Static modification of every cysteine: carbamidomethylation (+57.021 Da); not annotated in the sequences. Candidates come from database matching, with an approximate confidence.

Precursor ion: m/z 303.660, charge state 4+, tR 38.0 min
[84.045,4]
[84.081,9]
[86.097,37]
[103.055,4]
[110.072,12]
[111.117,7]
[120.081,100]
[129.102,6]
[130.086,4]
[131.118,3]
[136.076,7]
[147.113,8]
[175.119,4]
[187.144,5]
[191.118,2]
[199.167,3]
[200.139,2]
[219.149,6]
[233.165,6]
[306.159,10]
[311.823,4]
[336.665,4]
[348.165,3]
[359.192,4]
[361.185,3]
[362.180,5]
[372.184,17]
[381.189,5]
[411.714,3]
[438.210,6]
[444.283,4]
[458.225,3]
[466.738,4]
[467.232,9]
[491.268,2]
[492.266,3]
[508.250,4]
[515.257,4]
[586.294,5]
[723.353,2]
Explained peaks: y1 = 147.11, y5 = 515.26, y6 = 586.29, y7 = 723.35, y7²⁺ = 362.18, y8²⁺ = 411.71, y1-H2O = 129.10, y1-NH3 = 130.09, y9-H2O²⁺ = 467.23, a2 = 233.17, imm(K-NH3) = 84.08, imm(L/I) = 86.10, imm(H) = 110.07, imm(F) = 120.08
First choice: FLQ(+0.98)VHASSGHK
Certainty: 0.95
PTMs: deamidation on Q3; Monoisotopic mass: 1210.6095 Da; Share of listed intensity explained: 64%; Order not shown by the fragments: F1-Q3, S7-H10

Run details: Sample organism: Homo sapiens. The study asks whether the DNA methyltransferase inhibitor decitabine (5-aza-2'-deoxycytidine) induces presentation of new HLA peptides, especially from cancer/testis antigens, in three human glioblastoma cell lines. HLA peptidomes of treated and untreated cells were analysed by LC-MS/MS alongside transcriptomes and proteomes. Sample details: material: glioblastoma cell line cells. Precursors were fragmented using HCD.